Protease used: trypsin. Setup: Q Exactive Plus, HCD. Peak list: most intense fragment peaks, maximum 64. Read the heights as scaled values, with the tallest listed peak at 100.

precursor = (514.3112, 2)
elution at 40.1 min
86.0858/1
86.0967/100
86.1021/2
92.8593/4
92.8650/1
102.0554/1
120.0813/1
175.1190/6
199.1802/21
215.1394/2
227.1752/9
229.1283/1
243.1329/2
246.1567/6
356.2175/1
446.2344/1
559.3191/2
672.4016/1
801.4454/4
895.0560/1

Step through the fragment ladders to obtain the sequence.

Precursor m/z 514.3112, charge 2+, neutral mass 1026.608 Da.

Beginning at water plus a proton (19.018), read the y ions from the C-terminus:
y1 175.1190: +156.1012 = R
y2 246.1567: +71.0377 = A
y4 446.2344: +200.0777 = maybe A + E; order not shown
y5 559.3191: +113.0847 = L/I
y6 672.4016: +113.0825 = L/I
y7 801.4454: +129.0438 = E
From: last y ion; to: whole peptide (MH+); difference: 226.17 = tentatively L/I + L/I

b fragments, read from the N-terminus, starting with one proton (1.007):
b2 227.1752: +226.1679 = tentatively L/I + L/I
b3 356.2175: +129.0423 = E

The steps fix <gap 226.1679>ELL<gap 200.0777>AR, where a mass stands for residues that they leave open. L is written for L/I.

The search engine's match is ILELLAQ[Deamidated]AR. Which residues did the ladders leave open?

The gap of 226.1679 is IL, calculated 226.168.
The gap of 200.0777 is AQ[Deamidated], calculated 200.080.
The peptide's calculated mass is 1026.607 Da.

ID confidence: confident
Explained peaks: 86.10 -> imm(L/I); 102.06 -> imm(E); 175.12 -> y1; 199.18 -> a2; 215.14 -> LE-28 internal; 227.18 -> b2; 229.13 -> y2-17; 243.13 -> LE internal; 246.16 -> y2; 356.22 -> b3; 446.23 -> y4; 559.32 -> y5; 672.40 -> y6; 801.45 -> y7